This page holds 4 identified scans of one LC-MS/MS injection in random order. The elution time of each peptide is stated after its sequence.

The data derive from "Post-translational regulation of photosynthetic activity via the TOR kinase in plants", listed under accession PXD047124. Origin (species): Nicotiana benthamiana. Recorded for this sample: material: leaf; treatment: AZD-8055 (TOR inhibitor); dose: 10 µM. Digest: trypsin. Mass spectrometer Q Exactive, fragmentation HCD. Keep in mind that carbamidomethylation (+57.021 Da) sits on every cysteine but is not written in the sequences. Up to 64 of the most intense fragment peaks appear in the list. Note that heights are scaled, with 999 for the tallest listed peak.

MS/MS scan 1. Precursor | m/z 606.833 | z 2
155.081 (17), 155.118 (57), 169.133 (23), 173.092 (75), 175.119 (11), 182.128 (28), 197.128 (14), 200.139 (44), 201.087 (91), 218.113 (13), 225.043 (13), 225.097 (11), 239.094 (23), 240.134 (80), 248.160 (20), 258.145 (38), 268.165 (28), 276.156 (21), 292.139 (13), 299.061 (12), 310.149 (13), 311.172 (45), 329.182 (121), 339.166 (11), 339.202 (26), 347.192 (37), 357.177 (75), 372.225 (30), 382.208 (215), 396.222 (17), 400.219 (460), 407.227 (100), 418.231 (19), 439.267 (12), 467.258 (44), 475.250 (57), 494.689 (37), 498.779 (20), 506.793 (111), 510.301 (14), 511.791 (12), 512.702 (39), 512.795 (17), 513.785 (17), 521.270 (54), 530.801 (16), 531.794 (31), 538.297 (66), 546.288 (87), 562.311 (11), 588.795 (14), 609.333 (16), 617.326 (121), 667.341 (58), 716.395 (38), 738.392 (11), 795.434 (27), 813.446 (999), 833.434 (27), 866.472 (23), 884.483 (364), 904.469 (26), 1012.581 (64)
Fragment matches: 276.156 -> y2 +EK; 347.192 -> y3 +A; 418.231 -> y4 +A; 475.250 -> y5 +G; 546.288 -> y6 +A; 617.326 -> y7 +A; 716.395 -> y8 +V; 813.446 -> y9 +P; 407.227 -> y9(2+); 884.483 -> y10 +A; 1012.581 -> y11 +K; 506.793 -> y11(2+); 201.087 -> b2 +AE; 329.182 -> b3 +K; 400.219 -> b4 +A; 795.434 -> b9; 866.472 -> b10 +A; 258.145 -> y2-18; 562.311 -> y12-18(2+); 311.172 -> b3-18; 382.208 -> b4-18; 173.092 -> a2; 372.225 -> a4; 169.133 -> internal PV-28; 197.128 -> internal PV; 200.139 -> internal KA; 268.165 -> internal APV; 339.202 -> internal APVA; 396.222 -> internal PVAAG; 467.258 -> internal PVAAGA
Match: AEKAPVAAGAAEK [high, 99%]
Retention time: 12.0 min

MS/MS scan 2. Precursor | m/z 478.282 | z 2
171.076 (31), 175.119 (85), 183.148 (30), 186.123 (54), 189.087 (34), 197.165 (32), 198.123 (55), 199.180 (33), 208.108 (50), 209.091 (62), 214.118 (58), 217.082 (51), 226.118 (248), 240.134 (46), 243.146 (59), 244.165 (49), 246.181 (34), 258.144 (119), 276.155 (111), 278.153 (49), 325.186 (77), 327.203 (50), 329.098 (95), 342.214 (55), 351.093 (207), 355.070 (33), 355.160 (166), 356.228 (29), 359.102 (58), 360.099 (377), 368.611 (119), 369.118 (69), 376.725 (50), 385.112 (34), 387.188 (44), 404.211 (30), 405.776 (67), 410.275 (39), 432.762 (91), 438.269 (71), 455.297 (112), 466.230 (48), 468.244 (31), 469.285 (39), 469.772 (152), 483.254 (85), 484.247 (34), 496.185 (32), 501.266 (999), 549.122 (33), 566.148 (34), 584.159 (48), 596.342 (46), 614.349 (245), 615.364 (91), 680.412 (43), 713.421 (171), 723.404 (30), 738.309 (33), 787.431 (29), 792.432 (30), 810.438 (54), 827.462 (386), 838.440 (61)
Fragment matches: 276.155 -> y2 +EK; 404.211 -> y3 +Q; 501.266 -> y4 +P; 614.349 -> y5 +L; 713.421 -> y6 +V; 827.462 -> y7 +N; 243.146 -> b2 +KN; 342.214 -> b3 +V; 455.297 -> b4 +L; 680.412 -> b6 +PQ; 258.144 -> y2-18; 387.188 -> y3-17; 483.254 -> y4-18; 484.247 -> y4-17; 596.342 -> y5-18; 810.438 -> y7-17; 226.118 -> b2-17; 325.186 -> b3-17; 438.269 -> b4-17; 792.432 -> b7-17; 469.772 -> precursor-17(2+); 186.123 -> internal NV-28; 214.118 -> internal NV; 327.203 -> internal NVL; 355.160 -> internal PQE; 468.244 -> internal LPQE
Match: KNVLPQEK [high, 99%]
Retention time: 12.6 min

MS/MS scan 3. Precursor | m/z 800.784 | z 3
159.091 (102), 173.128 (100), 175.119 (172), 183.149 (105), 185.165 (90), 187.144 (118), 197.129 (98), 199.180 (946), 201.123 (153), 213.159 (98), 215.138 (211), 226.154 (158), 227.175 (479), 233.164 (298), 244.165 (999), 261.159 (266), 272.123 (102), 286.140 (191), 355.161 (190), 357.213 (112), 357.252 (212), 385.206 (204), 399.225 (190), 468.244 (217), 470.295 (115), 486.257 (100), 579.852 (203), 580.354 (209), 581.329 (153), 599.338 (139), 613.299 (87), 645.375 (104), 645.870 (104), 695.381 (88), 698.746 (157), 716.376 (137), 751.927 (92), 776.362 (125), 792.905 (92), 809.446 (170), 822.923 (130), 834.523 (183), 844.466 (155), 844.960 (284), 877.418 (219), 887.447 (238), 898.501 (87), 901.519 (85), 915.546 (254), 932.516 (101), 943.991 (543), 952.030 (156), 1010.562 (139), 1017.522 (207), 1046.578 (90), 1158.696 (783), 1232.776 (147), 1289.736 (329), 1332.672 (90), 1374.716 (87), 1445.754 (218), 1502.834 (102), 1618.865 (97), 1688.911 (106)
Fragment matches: 244.165 -> y2 +PK; 357.252 -> y3 +L; 834.523 -> y7; 1158.696 -> y10 +PNI; 579.852 -> y10(2+); 1289.736 -> y11 +M; 645.375 -> y11(2+); 1502.834 -> y14 +GGV; 751.927 -> y14(2+); 809.446 -> y15(2+) +N[Deamidated]; 1688.911 -> y16 +A; 844.960 -> y16(2+); 901.519 -> y17(2+) +I; 952.030 -> y18(2+) +T; 227.175 -> b2 +LL; 399.225 -> b4 +GD; 599.338 -> b6 +VT; 898.501 -> b9 +IAN[Deamidated]; 226.154 -> y2-18; 581.329 -> b6-18; 199.180 -> a2; 173.128 -> internal VT-28; 187.144 -> internal TI-28; 197.129 -> internal TI-18; 201.123 -> internal VT; 215.138 -> internal TI; 272.123 -> internal GDV; 286.140 -> internal LGD; 385.206 -> internal LGDV; 580.354 -> y10(2+)+i
Match: LLGDVTIAN[Deamidated]GGVMPNIHNLLLPK [high, 99%]
Retention time: 54.8 min

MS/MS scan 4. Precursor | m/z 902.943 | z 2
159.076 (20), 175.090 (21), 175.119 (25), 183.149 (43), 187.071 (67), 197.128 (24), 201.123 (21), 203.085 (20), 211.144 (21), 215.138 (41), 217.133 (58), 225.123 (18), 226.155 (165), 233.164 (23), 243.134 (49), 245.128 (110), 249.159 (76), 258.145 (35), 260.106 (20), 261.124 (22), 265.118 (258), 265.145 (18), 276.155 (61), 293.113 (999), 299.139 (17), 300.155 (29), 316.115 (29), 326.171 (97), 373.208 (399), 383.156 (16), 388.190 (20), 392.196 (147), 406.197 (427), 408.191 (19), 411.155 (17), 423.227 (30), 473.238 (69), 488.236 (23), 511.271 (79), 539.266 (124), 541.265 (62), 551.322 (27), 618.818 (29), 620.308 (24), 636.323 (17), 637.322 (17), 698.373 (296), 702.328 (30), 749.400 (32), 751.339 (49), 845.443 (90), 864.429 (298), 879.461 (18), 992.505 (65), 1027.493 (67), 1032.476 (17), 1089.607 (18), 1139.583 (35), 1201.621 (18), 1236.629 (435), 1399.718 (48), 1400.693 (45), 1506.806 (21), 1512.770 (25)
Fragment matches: 276.155 -> y2 +KE; 373.208 -> y3 +P; 488.236 -> y4 +D; 698.373 -> y6 +PL; 845.443 -> y7 +F; 423.227 -> y7(2+); 992.505 -> y8 +F; 1139.583 -> y9 +F; 1236.629 -> y10 +P; 618.818 -> y10(2+); 1512.770 -> y12 +LY; 293.113 -> b2 +YE; 406.197 -> b3 +L; 258.145 -> y2-18; 388.190 -> b3-18; 265.118 -> a2; 183.149 -> internal PL-28; 211.144 -> internal PL; 215.138 -> internal EL-28; 217.133 -> internal PF-28; 225.123 -> internal EL-18; 226.155 -> internal PK; 243.134 -> internal EL; 245.128 -> internal PF; 261.124 -> internal YP; 326.171 -> internal PLD; 392.196 -> internal PFF; 408.191 -> internal YPF; 473.238 -> internal FPLD; 539.266 -> internal PFFF; 551.322 -> internal PLDPK; 749.400 -> internal PFFFPL
Match: YELYPFFFPLDPKE [high, 99%]
Retention time: 56.2 min